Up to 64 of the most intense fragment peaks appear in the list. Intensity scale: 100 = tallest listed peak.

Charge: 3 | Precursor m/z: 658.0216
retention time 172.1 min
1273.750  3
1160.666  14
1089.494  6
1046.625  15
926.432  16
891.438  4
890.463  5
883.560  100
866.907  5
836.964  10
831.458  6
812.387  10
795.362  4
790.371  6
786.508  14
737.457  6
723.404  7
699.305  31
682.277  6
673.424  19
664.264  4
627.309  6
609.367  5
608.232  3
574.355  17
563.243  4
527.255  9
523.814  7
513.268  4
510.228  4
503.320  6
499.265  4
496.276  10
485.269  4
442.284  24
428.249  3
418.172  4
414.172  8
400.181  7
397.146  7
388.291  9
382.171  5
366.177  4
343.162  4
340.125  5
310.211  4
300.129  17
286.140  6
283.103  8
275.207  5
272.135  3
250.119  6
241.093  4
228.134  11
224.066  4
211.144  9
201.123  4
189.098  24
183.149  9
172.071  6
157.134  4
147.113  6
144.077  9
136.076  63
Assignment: [Carbamidomethyl]-NQGGLGDINYPLVADLKK [fair]
Neutral mass: 1971.043 Da
Explained peaks: immonium Y 136.076, a1+ 144.077, y1+ 147.113, b1+ 172.071, int PL-CO 183.149, int PL 211.144, int IN 228.134, a2+ 272.135, y2+ 275.207, b2-NH3+ 283.103, int LGD 286.140, b2+ 300.129, int PLV 310.211, b3-NH3+ 340.125, int DIN 343.162, y3+ 388.291, b4-NH3+ 397.146, int GDIN 400.181, b4+ 414.172, int ADLK 428.249, y8++ 442.284, int PLVAD 496.276, a5+ 499.265, y4+ 503.320, b5-NH3+ 510.228, y9++ 523.814, b5+ 527.255, y5+ 574.355, y6+ 673.424, b7-NH3+ 682.277, b7+ 699.305, y13++ 723.404, y7+ 786.508, b8-NH3+ 795.362, b8+ 812.387, y16++ 836.964, y8+ 883.560, b9+ 926.432, y9+ 1046.625, b10+ 1089.494, y10+ 1160.666, y11+ 1273.750

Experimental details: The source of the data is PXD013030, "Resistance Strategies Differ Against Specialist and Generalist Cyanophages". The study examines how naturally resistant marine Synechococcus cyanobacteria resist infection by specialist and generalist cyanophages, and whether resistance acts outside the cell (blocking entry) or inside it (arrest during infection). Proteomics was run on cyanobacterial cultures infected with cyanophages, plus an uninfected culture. Experimental condition: organism: Synechococcus; treatment: cyanophage infection. Digestion protease: trypsin. MS instrument: Q Exactive | fragmentation: HCD.